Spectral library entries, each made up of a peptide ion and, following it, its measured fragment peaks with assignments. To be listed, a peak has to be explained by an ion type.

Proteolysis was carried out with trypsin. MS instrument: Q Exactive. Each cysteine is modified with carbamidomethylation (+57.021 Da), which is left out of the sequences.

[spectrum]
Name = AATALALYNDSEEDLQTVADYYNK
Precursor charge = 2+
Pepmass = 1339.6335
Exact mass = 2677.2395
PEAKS
129.10	421 <y1-H2O>
136.08	756 <immonium Y>
145.10	104 <int. AT-CO>
157.13	96 <int. AL-CO>
173.09	86 <int. AT>
185.13	369 <int. AL>
201.12	152 <int. TV>
226.12	935 <b3-H2O>
244.13	460 <b3>
256.17	441 <int. ALA>
261.16	703 <y2>
272.16	94 <int. TVA>
297.16	999 <b4-H2O>
315.17	546 <b4>
357.21	445 <int. ATAL>
400.26	152 <a5>
410.24	555 <b5-H2O>
424.22	227 <y3>
428.25	603 <b5>
471.30	136 <a6>
481.28	909 <b6-H2O>
499.29	656 <b6>
587.28	635 <y4>
612.37	151 <b7>
702.31	403 <y5>
773.35	953 <y6>
872.42	244 <y7>
973.46	640 <y8>
Conf.: firm, 99%

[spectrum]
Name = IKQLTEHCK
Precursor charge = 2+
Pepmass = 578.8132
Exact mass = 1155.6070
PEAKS
101.07	12 <immonium Q>
101.11	13 <immonium K>
110.07	117 <immonium H>
129.10	999 <y1-H2O>
130.09	12 <y1-NH3>
147.11	13 <y1>
214.15	13 <int. QL-CO>
242.15	10 <int. QL>
242.19	48 <b2>
289.13	19 <y2-H2O>
298.10	57 <int. HC>
307.14	147 <y2>
368.16	15 <int. TEH>
370.25	50 <b3>
425.74	11 <b7++>
444.20	149 <y3>
449.21	18 <y7-H2O++>
449.71	42 <y7-NH3++>
458.22	11 <y7++>
522.27	17 <y8++>
573.25	24 <y4>
674.29	112 <y5>
787.38	147 <y6>
897.43	64 <y7-H2O>
898.42	119 <y7-NH3>
915.43	97 <y7>
Conf.: firm, 99%